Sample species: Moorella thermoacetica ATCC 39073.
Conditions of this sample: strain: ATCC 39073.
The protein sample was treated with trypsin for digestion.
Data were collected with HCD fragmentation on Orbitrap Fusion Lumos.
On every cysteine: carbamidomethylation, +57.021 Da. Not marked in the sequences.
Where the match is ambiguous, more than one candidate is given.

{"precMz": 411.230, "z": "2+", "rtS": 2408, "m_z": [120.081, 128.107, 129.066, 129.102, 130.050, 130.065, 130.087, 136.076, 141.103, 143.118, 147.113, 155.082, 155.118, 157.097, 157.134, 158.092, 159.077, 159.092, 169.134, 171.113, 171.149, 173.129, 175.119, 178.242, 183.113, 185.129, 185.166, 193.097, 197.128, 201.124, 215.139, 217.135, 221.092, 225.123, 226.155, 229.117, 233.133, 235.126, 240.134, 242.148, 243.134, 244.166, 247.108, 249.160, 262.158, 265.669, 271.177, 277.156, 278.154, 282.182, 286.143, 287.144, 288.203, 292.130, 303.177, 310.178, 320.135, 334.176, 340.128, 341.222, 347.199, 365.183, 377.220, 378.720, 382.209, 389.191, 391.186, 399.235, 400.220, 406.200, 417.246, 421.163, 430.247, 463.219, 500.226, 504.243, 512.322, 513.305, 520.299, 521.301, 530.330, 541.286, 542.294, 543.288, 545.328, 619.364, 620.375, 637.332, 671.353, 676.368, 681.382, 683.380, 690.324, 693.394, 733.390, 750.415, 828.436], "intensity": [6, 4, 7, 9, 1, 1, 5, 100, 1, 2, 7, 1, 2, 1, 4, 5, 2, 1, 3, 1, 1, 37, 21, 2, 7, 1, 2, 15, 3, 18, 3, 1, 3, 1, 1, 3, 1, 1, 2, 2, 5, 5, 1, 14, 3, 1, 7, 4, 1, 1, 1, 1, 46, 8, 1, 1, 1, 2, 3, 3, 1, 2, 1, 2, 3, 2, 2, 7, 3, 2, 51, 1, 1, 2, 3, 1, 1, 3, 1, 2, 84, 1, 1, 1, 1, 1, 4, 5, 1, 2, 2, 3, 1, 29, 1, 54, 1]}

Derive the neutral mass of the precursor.
820.445 Da, from (m/z − 1.00728) × 2.

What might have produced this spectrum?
{"AGYLEIR": "99%"}

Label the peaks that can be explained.
129.07 = b2, 136.08 = immonium Y, 158.09 = y1-NH3, 175.12 = y1, 193.10 = int GY-CO, 215.14 = int LE-CO, 221.09 = int GY, 225.12 = int LE-H2O, 243.13 = int LE, 249.16 = int YL-CO, 265.67 = y4²⁺, 271.18 = y2-NH3, 277.16 = int YL, 288.20 = y2, 292.13 = b3, 334.18 = int GYL, 347.20 = y5²⁺, 399.24 = y3-H2O, 400.22 = y3-NH3, 406.20 = int YLE, 417.25 = y3, 463.22 = int GYLE, 512.32 = y4-H2O, 513.31 = y4-NH3, 530.33 = y4, 676.37 = y5-NH3, 693.39 = y5, 733.39 = y6-NH3, 750.42 = y6

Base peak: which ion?
At m/z 136.076 the ion is immonium Y, which denotes the immonium ion of tyrosine.